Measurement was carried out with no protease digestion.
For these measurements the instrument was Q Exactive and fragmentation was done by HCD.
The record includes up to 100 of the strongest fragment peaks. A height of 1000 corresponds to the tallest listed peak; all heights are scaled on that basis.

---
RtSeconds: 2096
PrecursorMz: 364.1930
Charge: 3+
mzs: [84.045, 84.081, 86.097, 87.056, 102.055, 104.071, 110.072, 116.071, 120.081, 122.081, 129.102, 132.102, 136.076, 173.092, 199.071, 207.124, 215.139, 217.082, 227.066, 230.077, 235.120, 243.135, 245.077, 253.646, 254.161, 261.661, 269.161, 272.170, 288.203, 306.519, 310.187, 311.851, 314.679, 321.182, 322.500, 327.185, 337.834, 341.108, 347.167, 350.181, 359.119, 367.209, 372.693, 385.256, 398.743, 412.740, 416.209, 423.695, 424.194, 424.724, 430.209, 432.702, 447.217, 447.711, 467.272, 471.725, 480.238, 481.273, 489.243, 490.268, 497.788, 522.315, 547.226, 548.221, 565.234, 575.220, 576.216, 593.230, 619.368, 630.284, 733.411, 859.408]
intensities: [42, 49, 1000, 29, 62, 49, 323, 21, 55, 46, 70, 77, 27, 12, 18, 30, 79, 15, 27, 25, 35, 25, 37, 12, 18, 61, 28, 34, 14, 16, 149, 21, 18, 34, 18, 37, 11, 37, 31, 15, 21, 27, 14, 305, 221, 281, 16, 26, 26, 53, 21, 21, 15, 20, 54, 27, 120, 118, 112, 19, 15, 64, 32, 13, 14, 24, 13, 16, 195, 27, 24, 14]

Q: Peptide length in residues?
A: A total of 9 residues.

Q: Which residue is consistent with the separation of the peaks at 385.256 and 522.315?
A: The spacing of 137.059 matches histidine (H), whose residue mass is 137.059.

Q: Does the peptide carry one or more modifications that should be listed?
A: No.

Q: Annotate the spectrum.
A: E-H2O immonium = 84.045 | L/I immonium = 86.097 | N immonium = 87.056 | E immonium = 102.055 | H immonium = 110.072 | y1 = 132.102 | int(PH-CO) = 207.124 | a2 = 215.139 | int(ED-CO) = 217.082 | int(ED-H2O) = 227.066 | int(DN) = 230.077 | int(PH) = 235.120 | b2 = 243.135 | int(ED) = 245.077 | int(PR) = 254.161 | y4 2+ = 261.661 | y2 = 288.203 | y5 2+ = 310.187 | int(EDN-H2O) = 341.108 | int(EDN) = 359.119 | y6 2+ = 367.209 | y3 = 385.256 | y7-NH3 2+ = 416.209 | y7 2+ = 424.724 | b8-NH3 2+ = 471.725 | b8 2+ = 480.238 | y8 2+ = 489.243 | y4 = 522.315 | y5 = 619.368 | y6 = 733.411

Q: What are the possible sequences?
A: IEDNPHPRL
Confidence: very strong, 99%

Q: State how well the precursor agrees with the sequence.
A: Calculated m/z 364.1928 implies an error of +0.4 ppm.

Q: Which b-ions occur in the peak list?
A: b2 and b8.

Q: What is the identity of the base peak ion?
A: That's L/I immonium at m/z 86.097, in other words the immonium ion of leucine or isoleucine.